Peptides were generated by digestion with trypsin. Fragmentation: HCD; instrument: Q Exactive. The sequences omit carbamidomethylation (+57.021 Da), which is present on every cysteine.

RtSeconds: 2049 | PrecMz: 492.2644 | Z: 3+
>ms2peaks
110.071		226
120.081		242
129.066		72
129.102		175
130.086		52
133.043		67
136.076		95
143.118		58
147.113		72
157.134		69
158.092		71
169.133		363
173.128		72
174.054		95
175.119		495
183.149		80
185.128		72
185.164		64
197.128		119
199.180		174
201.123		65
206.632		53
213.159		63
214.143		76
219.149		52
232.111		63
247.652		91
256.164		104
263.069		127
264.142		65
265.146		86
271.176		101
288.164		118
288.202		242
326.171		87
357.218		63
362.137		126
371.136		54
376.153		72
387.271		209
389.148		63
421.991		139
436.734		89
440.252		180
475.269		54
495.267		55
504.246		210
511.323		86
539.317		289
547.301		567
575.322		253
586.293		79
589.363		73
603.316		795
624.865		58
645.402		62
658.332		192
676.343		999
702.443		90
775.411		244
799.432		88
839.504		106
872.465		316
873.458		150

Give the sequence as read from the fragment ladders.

Precursor m/z = 492.2644, charge = 3+, neutral mass = 1473.771 Da.

y fragments, read from the C-terminus, starting with one water and one proton (19.018):
y1 175.119: +156.101 = R
y2 288.202: +113.083 = L/I
y3 387.271: +99.069 = V
y4 547.301: +160.030 = C(+57.02)
y5 676.343: +129.042 = E
y6 775.411: +99.068 = V
y7 872.465: +97.054 = P
From the end of the y ladder to the whole peptide (MH+): 602.31 = a gap that this step does not resolve

In the b series, reading runs from the N-terminus and begins at a proton (1.007):
b? 504.246: +503.239 = a gap that this step does not resolve
b? 603.316: +99.070 = V
b? 799.432: +196.116 = a gap consistent with P + V

Reading, N- to C-terminus: [gap 503.239]VPVECVLR (unresolved stretches are given as masses). Any L could be I.

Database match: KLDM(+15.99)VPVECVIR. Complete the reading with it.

- KLDM(+15.99): calculated 503.241, observed 503.239
Whole peptide: calculated 1473.768 Da, measured 1473.771.

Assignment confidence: 99%
Explained peaks: {"y1": 175.119, "y2": 288.202, "y3": 387.271, "y4": 547.301, "y5": 676.343, "y6": 775.411, "y7": 872.465, "y7²⁺": 436.734, "b4": 504.246, "b5": 603.316, "b7": 799.432, "y1-NH3": 158.092, "y2-NH3": 271.176, "y5-H2O": 658.332, "b4-CH4SO": 440.252, "b5-CH4SO": 539.317, "b5-NH3": 586.293, "a5": 575.322, "internal VP-CO": 169.133, "internal VI-CO": 185.164, "internal VP": 197.128, "internal VI": 213.159, "internal DM(+15.99)": 263.069, "internal PVE": 326.171, "internal DM(+15.99)V": 362.137, "internal VEC-H2O": 371.136, "internal LDM(+15.99)": 376.153, "internal VEC": 389.148, "imm. C(cam)": 133.043}